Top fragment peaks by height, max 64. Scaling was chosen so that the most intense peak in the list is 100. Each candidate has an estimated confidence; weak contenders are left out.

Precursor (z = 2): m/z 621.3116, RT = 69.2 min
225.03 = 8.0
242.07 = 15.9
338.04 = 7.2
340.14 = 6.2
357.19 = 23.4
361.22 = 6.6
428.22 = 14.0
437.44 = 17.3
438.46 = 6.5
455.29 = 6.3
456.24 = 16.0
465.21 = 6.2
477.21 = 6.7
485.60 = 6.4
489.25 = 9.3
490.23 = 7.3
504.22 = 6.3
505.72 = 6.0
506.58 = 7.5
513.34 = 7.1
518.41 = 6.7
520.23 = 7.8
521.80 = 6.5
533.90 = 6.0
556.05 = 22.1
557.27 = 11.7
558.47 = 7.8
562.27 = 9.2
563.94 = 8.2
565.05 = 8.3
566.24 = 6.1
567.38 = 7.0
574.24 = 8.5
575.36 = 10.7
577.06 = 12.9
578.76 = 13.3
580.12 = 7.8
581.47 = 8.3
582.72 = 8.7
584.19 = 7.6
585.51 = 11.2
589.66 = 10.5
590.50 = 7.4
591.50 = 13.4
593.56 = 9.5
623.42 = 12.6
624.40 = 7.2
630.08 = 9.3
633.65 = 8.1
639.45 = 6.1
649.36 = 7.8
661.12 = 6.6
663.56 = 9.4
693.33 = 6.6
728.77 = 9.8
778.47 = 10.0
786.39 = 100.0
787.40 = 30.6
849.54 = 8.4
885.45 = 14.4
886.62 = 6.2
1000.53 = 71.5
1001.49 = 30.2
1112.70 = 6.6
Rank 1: LQDVYGEVYR (prob. 99%)
PTMs: none
Intensity explained: 44%
Bond coverage: 5 of 9
Measured neutral mass: 1240.609 Da
Annotation: 786.39 y6 | 1000.53 y8 | 787.40 y6 isotope | 1001.49 y8 isotope | 357.19 b3 | 456.24 b4 | 242.07 b2 | 885.45 y7 | 428.22 a4 | 623.42 y5 | 565.05 y9(2+) | 886.62 y7 isotope | 340.14 b3-NH3

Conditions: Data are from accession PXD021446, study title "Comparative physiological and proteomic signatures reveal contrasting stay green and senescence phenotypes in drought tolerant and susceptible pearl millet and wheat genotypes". The study covers Triticum aestivum and [Pennisetum] glaucum subsp. monodii. Comparative physiological and proteomic study of drought stress responses in drought-tolerant and susceptible genotypes of pearl millet (843-22B, ICTP8203) and wheat (White Fife, TRI 5630). Roots, leaves and seeds were collected from well-watered control and drought-stressed plants with four biological replicates per condition to define stay-green and senescence proteome signatures. Sample conditions: extract: total protein, SDS-PAGE pre-fractionated, in-gel tryptic digest. For digestion, trypsin was used. Data were collected with CID fragmentation on LTQ Orbitrap Elite. The fragment scans are low resolution (about ±0.5 m/z).